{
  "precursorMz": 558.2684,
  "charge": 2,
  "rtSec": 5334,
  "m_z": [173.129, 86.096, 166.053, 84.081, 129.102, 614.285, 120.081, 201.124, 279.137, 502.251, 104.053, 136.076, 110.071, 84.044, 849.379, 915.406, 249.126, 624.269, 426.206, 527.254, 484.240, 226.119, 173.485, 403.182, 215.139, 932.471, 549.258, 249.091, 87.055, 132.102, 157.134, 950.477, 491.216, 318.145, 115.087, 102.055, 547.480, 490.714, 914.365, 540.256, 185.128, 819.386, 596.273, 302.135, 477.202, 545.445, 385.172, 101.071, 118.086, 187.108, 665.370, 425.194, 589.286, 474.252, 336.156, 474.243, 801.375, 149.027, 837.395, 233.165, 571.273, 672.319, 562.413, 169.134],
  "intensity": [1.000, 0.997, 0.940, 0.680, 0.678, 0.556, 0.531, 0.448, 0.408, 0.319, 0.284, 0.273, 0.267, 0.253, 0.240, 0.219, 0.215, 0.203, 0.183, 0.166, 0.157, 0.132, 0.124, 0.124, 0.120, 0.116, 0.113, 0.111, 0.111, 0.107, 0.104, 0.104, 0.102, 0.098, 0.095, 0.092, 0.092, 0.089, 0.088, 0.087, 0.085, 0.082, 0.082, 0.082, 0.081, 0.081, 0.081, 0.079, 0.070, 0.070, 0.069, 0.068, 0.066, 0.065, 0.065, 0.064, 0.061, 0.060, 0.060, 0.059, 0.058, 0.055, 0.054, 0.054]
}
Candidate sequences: {"SLSDVSTFLM(+15.99)": 0.99}
Mods: oxidation on M10
Calculated monoisotopic mass: 1114.5216 Da
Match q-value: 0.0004
Protein match: tRNA (guanosine(18)-2'-O)-methyltransferase TARBP1 (TARBP1, Q13395)
Organism: Homo sapiens
Measured neutral mass: 1114.522 Da
Order taken from the database: S1-L2, S3-D4
Assigned peaks:
y1 +M(+15.99): 166.05
y2 +L: 279.14
y3 +F: 426.21
y4 +T: 527.25
y5 +S: 614.29
y8 +SDV: 915.41
b2 +SL: 201.12
b4 +SD: 403.18
b5 +V: 502.25
b6 +S: 589.29
b8 +TF: 837.40
b9 +L: 950.48
y1-CH4SO: 102.06
y2-CH4SO: 215.14
y5-H2O: 596.27
b4-H2O: 385.17
b5-H2O: 484.24
b6-H2O: 571.27
b7-H2O: 672.32
b8-H2O: 819.39
b9-H2O: 932.47
a2: 173.13
parent-H2O 2+: 549.26
int VS: 187.11
int SDV: 302.14
int STF-H2O: 318.15
int STF: 336.16
immonium L/I: 86.10
immonium M: 104.05
immonium F: 120.08

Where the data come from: The analysed material came from Homo sapiens. Conditions of this sample: run type: fraction series; strain: SK-N-MC expressing HLA-A*02:01; material: cells; health: Ewing sarcoma; treatment: interferon gamma; dose: 100 IU/mL; time: 24 h; extract: HLA class I peptides (bb7.2 immunoprecipitation); fraction: 10. The peptides under study were measured in the absence of a protease digestion step. These are HCD spectra acquired on Orbitrap Fusion.